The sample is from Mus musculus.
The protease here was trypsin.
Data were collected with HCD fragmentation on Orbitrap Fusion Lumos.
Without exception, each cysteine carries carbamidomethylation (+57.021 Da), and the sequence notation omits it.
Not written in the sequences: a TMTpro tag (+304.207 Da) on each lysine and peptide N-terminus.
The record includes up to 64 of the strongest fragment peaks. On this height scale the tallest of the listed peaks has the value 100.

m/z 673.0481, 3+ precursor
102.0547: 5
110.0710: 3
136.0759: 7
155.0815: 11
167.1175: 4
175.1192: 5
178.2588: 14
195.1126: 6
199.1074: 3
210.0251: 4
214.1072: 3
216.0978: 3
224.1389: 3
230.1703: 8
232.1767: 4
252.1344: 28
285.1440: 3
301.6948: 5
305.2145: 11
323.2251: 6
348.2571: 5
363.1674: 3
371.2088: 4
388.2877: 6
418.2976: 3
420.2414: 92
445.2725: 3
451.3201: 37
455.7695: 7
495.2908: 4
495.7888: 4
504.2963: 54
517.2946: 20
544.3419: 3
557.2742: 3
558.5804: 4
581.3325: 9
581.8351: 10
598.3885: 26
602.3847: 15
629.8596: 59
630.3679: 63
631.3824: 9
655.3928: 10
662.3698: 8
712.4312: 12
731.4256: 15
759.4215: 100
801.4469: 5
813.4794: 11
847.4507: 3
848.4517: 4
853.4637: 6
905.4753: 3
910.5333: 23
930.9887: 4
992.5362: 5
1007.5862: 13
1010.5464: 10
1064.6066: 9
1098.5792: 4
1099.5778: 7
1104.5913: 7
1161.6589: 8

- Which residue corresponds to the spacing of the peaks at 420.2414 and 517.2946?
  A difference of 97.0532 is observed; it matches proline (P), residue mass 97.0528.

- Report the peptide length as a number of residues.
  Residue count: 13.

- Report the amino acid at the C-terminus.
  That is lysine (K).

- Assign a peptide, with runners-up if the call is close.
  DPIEPPGPPTNFK
Match confidence: 99%
Could also be: nothing close

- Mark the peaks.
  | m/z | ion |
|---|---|
| 102.0547 | imm E |
| 155.0815 | int PG |
| 167.1175 | int PP-CO |
| 195.1126 | int PP |
| 199.1074 | int PT |
| 216.0978 | int TN |
| 252.1344 | int PPG |
| 305.2145 | whole tag |
| 363.1674 | int TNF |
| 420.2414 | b1 |
| 451.3201 | y1 |
| 455.7695 | y5++ |
| 495.2908 | y6-H2O++ |
| 495.7888 | y6-H2O++ isotope |
| 504.2963 | y6++ |
| 517.2946 | b2 |
| 557.2742 | int PPTNF |
| 581.3325 | y8++ |
| 581.8351 | y8++ isotope |
| 598.3885 | y2 |
| 602.3847 | a3 |
| 629.8596 | y9++ |
| 712.4312 | y3 |
| 731.4256 | a4 |
| 759.4215 | b4 |
| 813.4794 | y4 |
| 910.5333 | y5 |
| 992.5362 | b7-H2O |
| 1007.5862 | y6 |
| 1010.5464 | b7 |
| 1064.6066 | y7 |
| 1161.6589 | y8 |

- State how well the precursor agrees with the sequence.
  Computed m/z 673.0465, giving +2.4 ppm error.

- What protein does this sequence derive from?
  Titin (Ttn, A2ASS6), residues 20281 to 20293.

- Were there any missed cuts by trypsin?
  Missed cleavages: none.

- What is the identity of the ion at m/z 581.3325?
  m/z 581.3325 is assigned as y8++, that is, the last 8 residues (PGPPTNFK), charge 2+.